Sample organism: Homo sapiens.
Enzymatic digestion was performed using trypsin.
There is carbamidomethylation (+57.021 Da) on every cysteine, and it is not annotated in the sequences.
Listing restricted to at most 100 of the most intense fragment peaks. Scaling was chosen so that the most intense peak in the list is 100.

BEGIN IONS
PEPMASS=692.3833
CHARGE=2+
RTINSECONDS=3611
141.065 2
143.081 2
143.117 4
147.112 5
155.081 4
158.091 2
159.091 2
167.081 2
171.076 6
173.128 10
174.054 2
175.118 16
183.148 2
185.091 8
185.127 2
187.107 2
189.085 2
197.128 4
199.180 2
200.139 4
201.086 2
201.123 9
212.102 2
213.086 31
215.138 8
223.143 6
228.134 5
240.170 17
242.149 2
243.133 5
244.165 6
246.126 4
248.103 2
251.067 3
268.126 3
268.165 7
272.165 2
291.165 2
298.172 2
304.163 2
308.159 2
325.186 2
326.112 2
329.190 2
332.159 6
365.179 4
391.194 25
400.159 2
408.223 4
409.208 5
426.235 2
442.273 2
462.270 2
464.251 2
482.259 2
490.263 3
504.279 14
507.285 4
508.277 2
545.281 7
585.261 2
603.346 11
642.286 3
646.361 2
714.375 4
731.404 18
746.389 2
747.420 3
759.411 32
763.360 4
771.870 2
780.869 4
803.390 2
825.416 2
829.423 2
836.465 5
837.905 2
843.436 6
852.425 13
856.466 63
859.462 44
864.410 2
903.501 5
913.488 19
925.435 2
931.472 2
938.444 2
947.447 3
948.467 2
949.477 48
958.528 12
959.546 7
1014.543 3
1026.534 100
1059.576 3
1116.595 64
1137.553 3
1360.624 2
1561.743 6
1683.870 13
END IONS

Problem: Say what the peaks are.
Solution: 1116.595 y10+ | 859.462 y7+ | 391.194 y3+ | 731.404 y6+ | 240.170 a2+ | 175.118 y1+ | 504.279 y4+ | 958.528 y8+ | 603.346 y5+ | 268.165 b2+ | 409.208 b4-NH3+ | 714.375 y6-NH3+ | 507.285 b5-H2O+ | 155.081 b1+ | 408.223 b4-H2O+ | 1059.576 y9+ | 426.235 b4+ | 158.091 y1-NH3+ | 508.277 b5-NH3+ | 304.163 y2+ | 308.159 b3-NH3+ | 325.186 b3+

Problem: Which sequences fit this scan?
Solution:
1) (+26)-QLGTVQQVISER: highly likely